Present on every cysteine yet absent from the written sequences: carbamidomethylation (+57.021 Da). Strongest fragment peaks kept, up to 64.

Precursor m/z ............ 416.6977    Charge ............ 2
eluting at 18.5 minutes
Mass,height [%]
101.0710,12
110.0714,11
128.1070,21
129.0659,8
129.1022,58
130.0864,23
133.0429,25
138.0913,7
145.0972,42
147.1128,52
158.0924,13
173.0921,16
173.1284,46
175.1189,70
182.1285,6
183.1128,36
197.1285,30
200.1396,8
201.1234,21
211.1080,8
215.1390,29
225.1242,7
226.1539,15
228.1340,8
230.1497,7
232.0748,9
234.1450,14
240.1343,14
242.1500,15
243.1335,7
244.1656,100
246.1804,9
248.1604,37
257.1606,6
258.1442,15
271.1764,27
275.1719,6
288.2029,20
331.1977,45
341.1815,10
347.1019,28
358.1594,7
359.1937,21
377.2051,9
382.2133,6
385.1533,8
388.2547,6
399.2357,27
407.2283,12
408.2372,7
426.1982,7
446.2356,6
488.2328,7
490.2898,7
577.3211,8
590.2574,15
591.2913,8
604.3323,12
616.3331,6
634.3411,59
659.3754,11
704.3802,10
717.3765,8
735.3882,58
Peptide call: EICADPK
Reliability: 0.45
Also possible: ELCADPK - 0.45
Leucine and isoleucine cannot be told apart here.
Measured neutral mass: 831.381 Da
Peak assignments for the leading candidate: 147.11 y1 | 244.17 y2 | 359.19 y3 | 590.26 y5 | 243.13 b2 | 129.10 y1-18 | 130.09 y1-17 | 226.15 y2-18 | 341.18 y3-18 | 225.12 b2-18 | 385.15 b3-18 | 215.14 a2 | 347.10 CAD internal | 133.04 imm C(cam)

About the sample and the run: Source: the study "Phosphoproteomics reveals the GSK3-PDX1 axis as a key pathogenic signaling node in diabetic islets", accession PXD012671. The study's record names Homo sapiens and Mus musculus. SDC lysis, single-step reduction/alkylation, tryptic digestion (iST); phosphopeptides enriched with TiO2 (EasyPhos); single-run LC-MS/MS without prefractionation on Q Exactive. Experimental condition: material: pancreatic islets. Peptides were produced with trypsin as the protease. Measured on Q Exactive (HCD).